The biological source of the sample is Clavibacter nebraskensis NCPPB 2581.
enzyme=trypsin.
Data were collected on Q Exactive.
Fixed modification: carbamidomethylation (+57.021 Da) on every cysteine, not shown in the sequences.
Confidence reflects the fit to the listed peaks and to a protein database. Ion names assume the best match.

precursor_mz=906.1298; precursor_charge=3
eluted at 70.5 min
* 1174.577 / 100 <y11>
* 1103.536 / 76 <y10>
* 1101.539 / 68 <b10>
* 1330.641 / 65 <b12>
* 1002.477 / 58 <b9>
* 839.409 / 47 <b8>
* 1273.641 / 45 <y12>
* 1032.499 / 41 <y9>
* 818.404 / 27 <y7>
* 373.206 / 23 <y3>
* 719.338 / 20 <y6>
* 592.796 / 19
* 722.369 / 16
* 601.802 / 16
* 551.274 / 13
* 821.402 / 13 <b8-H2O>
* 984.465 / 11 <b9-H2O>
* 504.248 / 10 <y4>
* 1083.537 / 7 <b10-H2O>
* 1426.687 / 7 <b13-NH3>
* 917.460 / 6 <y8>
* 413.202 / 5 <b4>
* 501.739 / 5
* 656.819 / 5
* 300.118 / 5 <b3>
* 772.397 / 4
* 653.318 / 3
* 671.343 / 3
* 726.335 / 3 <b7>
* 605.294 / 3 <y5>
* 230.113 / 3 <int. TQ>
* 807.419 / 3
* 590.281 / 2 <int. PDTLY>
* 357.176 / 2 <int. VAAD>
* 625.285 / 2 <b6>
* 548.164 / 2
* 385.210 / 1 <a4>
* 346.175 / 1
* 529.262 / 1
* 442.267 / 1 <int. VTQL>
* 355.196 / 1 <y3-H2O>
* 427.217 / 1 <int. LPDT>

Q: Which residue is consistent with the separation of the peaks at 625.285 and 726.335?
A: The gap comes to 101.050. The residue that fits is threonine (T), residue mass 101.048.

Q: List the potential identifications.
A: SPDLPDTLYVTQLVAADVVNTMPEK, 90%; or PSDLPDTLYVTQLVAADVVNTMPEK, 5%
The peaks leave doubt about the order of one residue pair.

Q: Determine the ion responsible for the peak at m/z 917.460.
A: The signal at m/z 917.460 corresponds to y8, namely the last 8 residues (VVNTMPEK), charge 1+.

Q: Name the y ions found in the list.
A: y3, y4, y5, y6, y7, y8, y9, y10, y11 and y12.

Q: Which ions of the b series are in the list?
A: b3, b4, b6, b7, b8, b9, b10 and b12.

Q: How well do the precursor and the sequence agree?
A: The computed m/z is 906.1298; the error is therefore 0.0 ppm.